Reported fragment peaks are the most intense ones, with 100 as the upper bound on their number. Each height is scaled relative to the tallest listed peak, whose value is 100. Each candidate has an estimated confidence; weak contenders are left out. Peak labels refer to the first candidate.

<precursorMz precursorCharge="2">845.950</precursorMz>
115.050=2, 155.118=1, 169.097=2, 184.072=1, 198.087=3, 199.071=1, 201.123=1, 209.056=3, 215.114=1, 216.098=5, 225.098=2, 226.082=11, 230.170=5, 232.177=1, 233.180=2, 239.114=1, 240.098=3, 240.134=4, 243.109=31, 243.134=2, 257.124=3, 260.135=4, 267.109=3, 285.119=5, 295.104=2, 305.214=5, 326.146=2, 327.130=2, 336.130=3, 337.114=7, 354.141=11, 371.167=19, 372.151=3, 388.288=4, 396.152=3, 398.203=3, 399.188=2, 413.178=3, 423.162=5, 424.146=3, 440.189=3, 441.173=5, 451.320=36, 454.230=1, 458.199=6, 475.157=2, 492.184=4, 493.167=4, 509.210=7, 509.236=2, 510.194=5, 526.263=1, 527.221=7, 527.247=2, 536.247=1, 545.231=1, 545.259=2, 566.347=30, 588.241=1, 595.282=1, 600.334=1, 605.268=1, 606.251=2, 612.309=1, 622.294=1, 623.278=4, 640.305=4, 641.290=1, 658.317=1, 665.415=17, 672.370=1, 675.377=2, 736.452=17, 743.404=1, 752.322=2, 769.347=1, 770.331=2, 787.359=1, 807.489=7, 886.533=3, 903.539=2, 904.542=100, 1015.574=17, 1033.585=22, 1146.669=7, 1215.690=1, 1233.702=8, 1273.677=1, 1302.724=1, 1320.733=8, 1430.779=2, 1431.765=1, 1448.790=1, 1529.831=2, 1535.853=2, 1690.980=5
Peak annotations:
169.097  internal PA
198.087  internal QS-H2O
201.123  internal SI
215.114  a2
216.098  internal QS
225.098  b2-H2O
226.082  b2-NH3
240.134  internal PAA
243.109  b2
243.134  internal IE
257.124  internal QQ
305.214  intact tag
354.141  b3-NH3
371.167  b3
440.189  b4-H2O
441.173  b4-NH3
451.320  y1
454.230  internal PAAVD
458.199  b4
527.221  b5-H2O
545.231  b5
566.347  y2
640.305  b6-H2O
641.290  b6-NH3
658.317  b6
665.415  y3
736.452  y4
769.347  b7-H2O
770.331  b7-NH3
787.359  b7
807.489  y5
886.533  y6-H2O
904.542  y6
1015.574  y7-H2O
1033.585  y7
1146.669  y8
1215.690  y9-H2O
1233.702  y9
1302.724  y10-H2O
1320.733  y10
1430.779  y11-H2O
1431.765  y11-NH3
1448.790  y11
Matches:
  NQQSSIEPAAVDK(+304.21) | 0.99
Mods: a TMTpro tag on K13; Calculated mass: 1689.8858 Da; Explained intensity: 75%; Bonds covered: 11 of 12; Taxon: Python bivittatus

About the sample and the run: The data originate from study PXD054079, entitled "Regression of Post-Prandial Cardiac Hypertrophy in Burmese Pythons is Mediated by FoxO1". Taxon: Python bivittatus. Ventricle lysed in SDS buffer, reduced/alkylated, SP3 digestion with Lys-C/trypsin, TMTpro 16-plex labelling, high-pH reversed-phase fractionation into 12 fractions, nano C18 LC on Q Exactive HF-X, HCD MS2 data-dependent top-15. The sample: material: heart ventricle tissue; mixed: pooled feeding timepoints (TMT multiplex). The proteins had been digested by trypsin. Measurements were performed with Q Exactive HF-X as the instrument. Processing: isotope clusters collapsed and converted to charge 1; other peaks left as measured.